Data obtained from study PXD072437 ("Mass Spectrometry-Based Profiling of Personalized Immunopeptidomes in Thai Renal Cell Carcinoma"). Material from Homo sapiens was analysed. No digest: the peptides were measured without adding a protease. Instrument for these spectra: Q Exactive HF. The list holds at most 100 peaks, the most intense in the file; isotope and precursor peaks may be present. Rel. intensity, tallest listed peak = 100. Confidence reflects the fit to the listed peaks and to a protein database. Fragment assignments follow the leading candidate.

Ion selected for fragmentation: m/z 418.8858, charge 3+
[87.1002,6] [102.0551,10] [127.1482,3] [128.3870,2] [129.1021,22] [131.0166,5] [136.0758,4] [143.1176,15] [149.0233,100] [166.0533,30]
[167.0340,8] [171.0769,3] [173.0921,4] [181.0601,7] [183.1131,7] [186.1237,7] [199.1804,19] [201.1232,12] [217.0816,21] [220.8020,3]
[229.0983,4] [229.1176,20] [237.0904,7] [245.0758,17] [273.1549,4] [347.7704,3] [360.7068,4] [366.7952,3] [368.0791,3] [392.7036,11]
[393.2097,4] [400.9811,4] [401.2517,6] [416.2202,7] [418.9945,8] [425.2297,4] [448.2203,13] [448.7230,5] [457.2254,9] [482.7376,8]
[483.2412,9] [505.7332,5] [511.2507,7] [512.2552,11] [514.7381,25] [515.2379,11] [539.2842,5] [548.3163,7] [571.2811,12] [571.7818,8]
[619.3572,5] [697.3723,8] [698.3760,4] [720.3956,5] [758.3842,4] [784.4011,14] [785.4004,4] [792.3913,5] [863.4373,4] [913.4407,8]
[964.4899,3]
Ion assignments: y_1 = 166.0533; y_2 = 237.0904; y_4 = 512.2552; y_6 = 697.3723; y_7 = 784.4011; y_7^2 = 392.7036; y_8 = 913.4407; y_8^2 = 457.2254; y_9^2 = 514.7381; y_10^2 = 571.2811; y_2-64 = 173.0921; y_7-64^2 = 360.7068; y_8-64^2 = 425.2297; y_8-18^2 = 448.2203; y_9-64^2 = 482.7376; y_9-18^2 = 505.7332; y_10-64^2 = 539.2842; a_2 = 199.1804; internal-SGK = 273.1549; internal-SGKK = 401.2517; immonium E = 102.0551; y_8-18^2 13C = 448.7230; y_9-64^2 13C = 483.2412; y_9^2 13C = 515.2379; y_10^2 13C = 571.7818; y_6 13C = 698.3760; y_7 13C = 785.4004
ID: ILDESGKKFAM[Oxidation] (99%)
Precursor mass error: +2.4 ppm | Organism: Homo sapiens | Measured neutral mass: 1253.636 Da | Order not shown by the fragments: G6-K7, K8-F9